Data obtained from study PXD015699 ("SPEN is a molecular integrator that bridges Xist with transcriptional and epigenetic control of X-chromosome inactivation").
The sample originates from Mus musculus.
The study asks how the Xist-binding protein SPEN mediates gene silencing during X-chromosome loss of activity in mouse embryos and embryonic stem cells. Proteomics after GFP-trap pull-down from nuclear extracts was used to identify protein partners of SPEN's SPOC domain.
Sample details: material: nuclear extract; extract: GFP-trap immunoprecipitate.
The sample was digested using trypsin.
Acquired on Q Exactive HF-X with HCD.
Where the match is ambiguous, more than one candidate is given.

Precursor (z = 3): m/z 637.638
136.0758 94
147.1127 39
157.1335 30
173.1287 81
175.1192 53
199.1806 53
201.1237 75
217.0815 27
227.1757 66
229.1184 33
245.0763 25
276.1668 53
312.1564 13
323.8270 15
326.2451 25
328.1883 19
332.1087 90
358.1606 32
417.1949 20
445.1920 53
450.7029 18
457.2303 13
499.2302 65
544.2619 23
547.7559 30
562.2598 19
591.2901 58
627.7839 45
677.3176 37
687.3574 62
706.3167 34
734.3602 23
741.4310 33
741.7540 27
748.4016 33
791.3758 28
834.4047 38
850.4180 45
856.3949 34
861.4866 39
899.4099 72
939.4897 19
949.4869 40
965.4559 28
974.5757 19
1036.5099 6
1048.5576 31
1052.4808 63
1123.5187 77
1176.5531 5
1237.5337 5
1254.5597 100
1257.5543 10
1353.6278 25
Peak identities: 175.1192 [y1], 276.1668 [y2], 591.2901 [y4], 706.3167 [y5], 834.4047 [y6], 965.4559 [y7], 1052.4808 [y8], 1123.5187 [y9], 562.2598 [y9(2+)], 1254.5597 [y10], 627.7839 [y10(2+)], 1353.6278 [y11], 677.3176 [y11(2+)], 791.3758 [y13(2+)], 899.4099 [y15(2+)], 201.1237 [b2], 445.1920 [b4], 1237.5337 [y10-17], 312.1564 [b3-18], 173.1287 [a2], 417.1949 [a4], 217.0815 [internal-SE], 229.1184 [internal-DL], 245.0763 [internal-ED], 328.1883 [internal-DLV], 332.1087 [internal-SED], 358.1606 [internal-EDL], 457.2303 [internal-EDLV]
Interpretation: ISEDLVMASMKDWETR
Posterior probability: 99%
Modified residues: none; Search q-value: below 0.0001; Source protein: E1A-binding protein p400 (Ep400, Q8CHI8); Location: 2100-2115; Organism: Mus musculus; Observed mass: 1909.892 Da